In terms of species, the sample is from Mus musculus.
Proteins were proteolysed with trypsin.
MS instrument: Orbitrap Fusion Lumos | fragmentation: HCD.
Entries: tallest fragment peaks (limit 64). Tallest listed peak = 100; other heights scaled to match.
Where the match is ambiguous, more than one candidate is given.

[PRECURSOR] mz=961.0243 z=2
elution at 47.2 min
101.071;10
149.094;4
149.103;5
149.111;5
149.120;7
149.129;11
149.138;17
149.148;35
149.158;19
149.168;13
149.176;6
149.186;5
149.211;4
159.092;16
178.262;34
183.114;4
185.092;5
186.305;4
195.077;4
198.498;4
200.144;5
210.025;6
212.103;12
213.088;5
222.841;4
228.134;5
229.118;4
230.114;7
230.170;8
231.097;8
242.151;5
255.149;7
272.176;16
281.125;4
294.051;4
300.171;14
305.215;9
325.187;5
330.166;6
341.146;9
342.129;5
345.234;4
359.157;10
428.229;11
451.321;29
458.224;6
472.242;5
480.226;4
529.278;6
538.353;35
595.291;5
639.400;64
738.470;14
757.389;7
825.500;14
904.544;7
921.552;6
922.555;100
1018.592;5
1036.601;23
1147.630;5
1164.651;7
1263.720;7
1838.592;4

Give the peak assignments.
451.321 y1, 538.353 y2, 639.400 y3, 738.470 y4, 825.500 y5, 922.555 y6, 1036.601 y7, 1164.651 y8, 1263.720 y9, 300.171 b2, 428.229 b3, 529.278 b4, 757.389 b6, 904.544 y6-H2O, 1018.592 y7-H2O, 1147.630 y8-NH3, 272.176 a2, 185.092 int PS, 212.103 int NP, 213.088 int TE-H2O, 228.134 int VQ, 229.118 int EV, 230.114 int QT, 231.097 int TE, 242.151 int LQ, 330.166 int TEV, 341.146 int QTE-H2O, 359.157 int QTE, 458.224 int QTEV, 472.242 int LQTE, 101.071 immonium Q, 159.092 immonium W, 305.215 cleaved tag

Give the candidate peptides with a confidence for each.
1. WLQTEVQNPSVTSK[+304.2071] (0.99)

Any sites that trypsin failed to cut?
None.